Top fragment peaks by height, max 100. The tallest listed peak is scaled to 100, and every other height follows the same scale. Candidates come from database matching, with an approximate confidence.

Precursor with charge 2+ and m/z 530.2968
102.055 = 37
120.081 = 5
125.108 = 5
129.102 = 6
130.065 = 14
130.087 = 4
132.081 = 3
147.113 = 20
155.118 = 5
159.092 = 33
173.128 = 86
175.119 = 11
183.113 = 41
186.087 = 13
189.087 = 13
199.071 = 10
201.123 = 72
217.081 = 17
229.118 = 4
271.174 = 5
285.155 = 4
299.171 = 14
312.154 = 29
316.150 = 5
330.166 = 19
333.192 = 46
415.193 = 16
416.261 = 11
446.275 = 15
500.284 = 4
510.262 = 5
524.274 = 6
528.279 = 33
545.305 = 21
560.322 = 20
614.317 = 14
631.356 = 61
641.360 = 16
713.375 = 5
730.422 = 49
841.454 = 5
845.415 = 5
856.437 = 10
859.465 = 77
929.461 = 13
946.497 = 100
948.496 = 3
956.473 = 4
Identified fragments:
102.055,immonium E
129.102,y(1)-H2O
130.087,y(1)-NH3
147.113,y(1)
159.092,immonium W
173.128,a(2)
183.113,b(2)-H2O
186.087,int. AN
189.087,int. SE-CO
199.071,int. SE-H2O
201.123,b(2)
217.081,int. SE
229.118,int. EV
285.155,int. VAN
299.171,int. ANL
312.154,b(3)-H2O
316.150,int. SEV
330.166,b(3)
333.192,y(2)
446.275,y(3)
560.322,y(4)
614.317,b(6)
631.356,y(5)
730.422,y(6)
841.454,y(7)-H2O
859.465,y(7)
929.461,y(8)-NH3
946.497,y(8)
What it could be:
1) LSEVANLWK, probability 99%
Calculated monoisotopic mass: 1058.5760 Da
Mass error: +2.8 ppm
Bond coverage: 8 of 8
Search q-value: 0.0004
Species: Mus musculus
Measured neutral mass: 1058.579 Da
Order not shown by the fragments: none

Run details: The sample originates from Mus musculus. Sample details: material: brain. Proteolysis was carried out with trypsin. Data were collected on Q Exactive.